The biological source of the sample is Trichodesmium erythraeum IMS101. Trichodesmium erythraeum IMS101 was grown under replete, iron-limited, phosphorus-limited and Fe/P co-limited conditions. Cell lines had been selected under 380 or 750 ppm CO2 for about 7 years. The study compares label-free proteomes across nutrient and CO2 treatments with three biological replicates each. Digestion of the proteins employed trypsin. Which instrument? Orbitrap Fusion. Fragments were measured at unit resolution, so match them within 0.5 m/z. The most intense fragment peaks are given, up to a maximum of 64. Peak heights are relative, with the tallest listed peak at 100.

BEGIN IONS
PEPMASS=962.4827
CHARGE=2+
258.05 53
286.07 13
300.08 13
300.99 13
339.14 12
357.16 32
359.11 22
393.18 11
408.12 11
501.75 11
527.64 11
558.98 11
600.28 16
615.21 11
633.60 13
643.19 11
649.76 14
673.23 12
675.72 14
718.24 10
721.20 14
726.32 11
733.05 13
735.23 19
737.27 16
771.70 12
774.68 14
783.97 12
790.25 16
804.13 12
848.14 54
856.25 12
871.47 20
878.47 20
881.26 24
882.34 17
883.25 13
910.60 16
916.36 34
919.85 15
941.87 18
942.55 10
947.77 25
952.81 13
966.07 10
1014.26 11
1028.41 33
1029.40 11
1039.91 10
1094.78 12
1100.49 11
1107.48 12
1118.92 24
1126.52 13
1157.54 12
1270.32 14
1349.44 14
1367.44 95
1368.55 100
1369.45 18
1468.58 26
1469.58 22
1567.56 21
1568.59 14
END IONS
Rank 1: TGVVVTPGNAFGSGGEGYVR
Confidence: high
Elemental formula: C84H130N24O28
Precursor mass error: +1.1 ppm
Intensity explained: 39%
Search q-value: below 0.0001
Measured neutral mass: 1922.951 Da
Labelled peaks: {"y7": 737.27, "y9": 881.26, "y10": 1028.41, "y14": 1367.44, "y15": 1468.58, "y16": 1567.56, "b3": 258.05, "b4": 357.16, "b12": 1100.49, "b4-18": 339.14, "b10-18": 878.47, "y9 13C": 882.34, "y10 13C": 1029.40, "y14 13C": 1368.55, "y16 13C": 1568.59}